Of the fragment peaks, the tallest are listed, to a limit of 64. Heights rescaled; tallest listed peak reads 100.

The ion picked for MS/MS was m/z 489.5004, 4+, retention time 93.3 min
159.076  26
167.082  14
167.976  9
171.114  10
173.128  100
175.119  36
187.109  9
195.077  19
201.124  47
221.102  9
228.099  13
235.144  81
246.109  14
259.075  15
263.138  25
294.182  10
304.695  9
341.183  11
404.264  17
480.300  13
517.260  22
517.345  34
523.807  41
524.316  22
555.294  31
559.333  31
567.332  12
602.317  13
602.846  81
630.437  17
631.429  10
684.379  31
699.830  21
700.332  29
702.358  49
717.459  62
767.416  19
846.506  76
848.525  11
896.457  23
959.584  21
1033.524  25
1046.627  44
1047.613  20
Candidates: {"SLVSAVSFMHEEAGVVHR": "90%"}
Modified residues: none | Molecular formula: C85H135N25O26S | Monoisotopic mass: 1953.9731 Da | Precursor mass error: -0.3 ppm | Intensity explained: 27% | Protein match: Ribosomal protein S6 kinase alpha-4 (Rps6ka4, Q9Z2B9) | Position in protein: 512-529 | Organism: Mus musculus | Order not shown by the fragments: S1-L2, V3-V6, S7-M9, E12-A13, G14-H17
Marked peaks:
m/z 173.128: a2
m/z 175.119: y1
m/z 201.124: b2
m/z 517.260: y9^2+
m/z 567.332: y5
m/z 699.830: y12^2+
m/z 700.332: y12^2+ iso1
m/z 767.416: y7
m/z 896.457: y8
m/z 1033.524: y9
Looks chimeric with: VYSASLESLLTKR [z=3] - b2 263.138, y3 404.264, y4 517.345, y6 717.459, y7 846.506, y8 959.584

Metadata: Species: Mus musculus. enzyme=trypsin. The peptide ions were fragmented by HCD; the mass spectrometer was Orbitrap Exploris 480.